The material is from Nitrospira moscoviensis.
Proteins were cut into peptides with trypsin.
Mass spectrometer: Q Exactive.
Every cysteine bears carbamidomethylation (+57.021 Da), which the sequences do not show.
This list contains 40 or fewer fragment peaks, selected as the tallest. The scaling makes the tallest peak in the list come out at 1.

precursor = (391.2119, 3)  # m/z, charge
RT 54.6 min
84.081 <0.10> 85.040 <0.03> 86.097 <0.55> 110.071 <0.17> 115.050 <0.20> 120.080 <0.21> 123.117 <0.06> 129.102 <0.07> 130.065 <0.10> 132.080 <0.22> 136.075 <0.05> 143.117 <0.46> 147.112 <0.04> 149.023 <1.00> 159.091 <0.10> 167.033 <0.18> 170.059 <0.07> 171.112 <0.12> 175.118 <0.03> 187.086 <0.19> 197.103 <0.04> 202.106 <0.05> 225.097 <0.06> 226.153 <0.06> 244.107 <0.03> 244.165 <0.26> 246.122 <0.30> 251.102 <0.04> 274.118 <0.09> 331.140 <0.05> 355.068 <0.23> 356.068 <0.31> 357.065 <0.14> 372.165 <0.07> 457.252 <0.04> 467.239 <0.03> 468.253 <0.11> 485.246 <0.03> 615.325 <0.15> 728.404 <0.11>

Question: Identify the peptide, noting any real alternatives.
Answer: SWGILFSHPK [0.98]

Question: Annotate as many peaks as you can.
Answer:
y1 147.112
y2 244.165
y4 468.253
y5 615.325
y6 728.404
b2 274.118
b3 331.140
y1-18 129.102
y2-18 226.153
a2 246.122
internal FSH 372.165
internal LFSH 485.246
immonium K-17 84.081
immonium L/I 86.097
immonium H 110.071
immonium F 120.080
immonium W 159.091

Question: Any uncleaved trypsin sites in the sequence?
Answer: Missed sites: 0.

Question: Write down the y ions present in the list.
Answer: y1, y2, y4, y5 and y6.